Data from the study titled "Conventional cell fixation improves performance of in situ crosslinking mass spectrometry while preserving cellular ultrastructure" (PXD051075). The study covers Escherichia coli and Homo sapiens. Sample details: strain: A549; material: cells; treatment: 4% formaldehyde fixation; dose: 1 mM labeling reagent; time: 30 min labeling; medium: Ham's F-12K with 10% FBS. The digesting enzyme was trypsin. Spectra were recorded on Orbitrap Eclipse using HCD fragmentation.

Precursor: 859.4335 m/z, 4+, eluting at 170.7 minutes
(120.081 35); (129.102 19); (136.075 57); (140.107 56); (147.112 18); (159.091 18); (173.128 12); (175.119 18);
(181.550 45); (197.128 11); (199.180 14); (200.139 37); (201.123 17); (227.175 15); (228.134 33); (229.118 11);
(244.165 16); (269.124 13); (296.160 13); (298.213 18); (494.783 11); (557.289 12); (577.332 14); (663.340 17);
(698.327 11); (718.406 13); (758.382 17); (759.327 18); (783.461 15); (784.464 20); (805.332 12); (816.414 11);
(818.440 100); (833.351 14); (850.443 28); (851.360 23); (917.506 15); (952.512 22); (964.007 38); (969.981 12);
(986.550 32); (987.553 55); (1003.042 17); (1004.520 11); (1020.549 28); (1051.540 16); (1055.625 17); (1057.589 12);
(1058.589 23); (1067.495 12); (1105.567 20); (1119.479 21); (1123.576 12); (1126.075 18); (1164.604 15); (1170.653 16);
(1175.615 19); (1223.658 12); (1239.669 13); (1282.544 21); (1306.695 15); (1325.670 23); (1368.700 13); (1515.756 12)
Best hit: VTYC[Carbamidomethyl]PTEPGNYIINIK[Propionyl]FADQHVPGSPFSVK (confidence 0.40); else other (confidence 0.60)
Neutral mass: 3433.705 Da
Fragment assignments: 147.112 y(1), 577.332 y(5), 818.440 y(8), 917.506 y(9), 1368.700 y(13), 1515.756 y(14), 758.382 y(14)^2+, 850.443 y(15)^2+, 964.007 y(17)^2+, 1020.549 y(18)^2+, 201.123 b(2), 851.360 b(7), 1119.479 b(10), 1282.544 b(11), 129.102 y(1)-18, 833.351 b(7)-18, 173.128 a(2), 269.124 internal PGN, 120.081 immonium F, 136.075 immonium Y